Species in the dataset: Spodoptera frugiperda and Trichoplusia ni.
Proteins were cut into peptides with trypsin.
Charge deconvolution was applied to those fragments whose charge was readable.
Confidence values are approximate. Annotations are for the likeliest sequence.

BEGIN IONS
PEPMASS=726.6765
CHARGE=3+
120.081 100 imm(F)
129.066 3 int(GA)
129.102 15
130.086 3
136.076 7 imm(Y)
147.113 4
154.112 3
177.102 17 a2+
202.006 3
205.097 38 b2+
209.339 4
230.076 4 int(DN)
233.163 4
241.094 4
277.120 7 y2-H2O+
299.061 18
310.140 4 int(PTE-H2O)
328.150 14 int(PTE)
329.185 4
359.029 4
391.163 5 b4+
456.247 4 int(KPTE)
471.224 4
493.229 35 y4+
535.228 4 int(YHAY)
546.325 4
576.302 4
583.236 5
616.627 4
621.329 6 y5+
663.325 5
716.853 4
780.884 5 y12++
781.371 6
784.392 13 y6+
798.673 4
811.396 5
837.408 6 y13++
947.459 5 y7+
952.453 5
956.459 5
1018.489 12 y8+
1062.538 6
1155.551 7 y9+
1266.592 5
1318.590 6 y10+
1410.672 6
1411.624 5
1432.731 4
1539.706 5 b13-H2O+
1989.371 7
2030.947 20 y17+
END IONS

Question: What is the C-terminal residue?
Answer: Phenylalanine, i.e. F.

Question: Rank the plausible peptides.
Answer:
#1 FGADNLEIYHAYYKPTEF 0.99

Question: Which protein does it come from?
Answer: thioredoxin-disulfide reductase (NADPH) (LOC113504568, A0A7E5WPX5, Trichoplusia ni), residues 427 to 444.

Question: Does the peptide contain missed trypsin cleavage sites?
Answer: There are none.

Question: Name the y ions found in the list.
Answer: y4, y5, y6, y7, y8, y9, y10, y12, y13 and y17.